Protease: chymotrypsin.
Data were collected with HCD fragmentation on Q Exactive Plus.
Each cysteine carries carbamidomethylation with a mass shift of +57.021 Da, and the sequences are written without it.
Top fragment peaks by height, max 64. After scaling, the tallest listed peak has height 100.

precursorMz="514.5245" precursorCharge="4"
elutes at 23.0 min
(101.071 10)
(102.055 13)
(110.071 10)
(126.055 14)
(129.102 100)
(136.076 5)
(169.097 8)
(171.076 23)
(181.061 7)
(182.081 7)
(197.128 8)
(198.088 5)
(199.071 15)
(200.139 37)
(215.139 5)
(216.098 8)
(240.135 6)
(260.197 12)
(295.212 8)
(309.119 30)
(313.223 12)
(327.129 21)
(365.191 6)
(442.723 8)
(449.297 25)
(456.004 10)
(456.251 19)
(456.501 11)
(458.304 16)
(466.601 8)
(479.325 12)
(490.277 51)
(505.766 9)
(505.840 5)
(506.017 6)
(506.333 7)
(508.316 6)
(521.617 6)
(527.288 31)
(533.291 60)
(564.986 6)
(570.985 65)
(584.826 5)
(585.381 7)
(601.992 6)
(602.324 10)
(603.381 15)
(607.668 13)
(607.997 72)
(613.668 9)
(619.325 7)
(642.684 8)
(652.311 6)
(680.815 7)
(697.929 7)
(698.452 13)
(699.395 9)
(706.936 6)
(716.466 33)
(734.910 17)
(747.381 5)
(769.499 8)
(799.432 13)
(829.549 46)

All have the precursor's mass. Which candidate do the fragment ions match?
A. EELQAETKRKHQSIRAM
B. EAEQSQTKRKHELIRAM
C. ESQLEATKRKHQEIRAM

C = ESQLEATKRKHQEIRAM. A count of matched b and y ions gives 2 for A, 2 for B and 13 for C.

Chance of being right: 99%
Marked peaks: 570.985 (y14^3+); 533.291 (y13^3+); 490.277 (y4); 327.129 (b3-H2O); 734.910 (y12^2+); 199.071 (b2-H2O); 799.432 (y13^2+); 102.055 (a1); 101.071 (immonium Q); 110.071 (immonium H); 699.395 (y11^2+); 613.668 (y15^3+); 442.723 (y7^2+); 642.684 (y16^3+); 466.601 (y11^3+); 619.325 (y5); 365.191 (y6-H2O^2+); 584.826 (y9^2+); 747.381 (y6)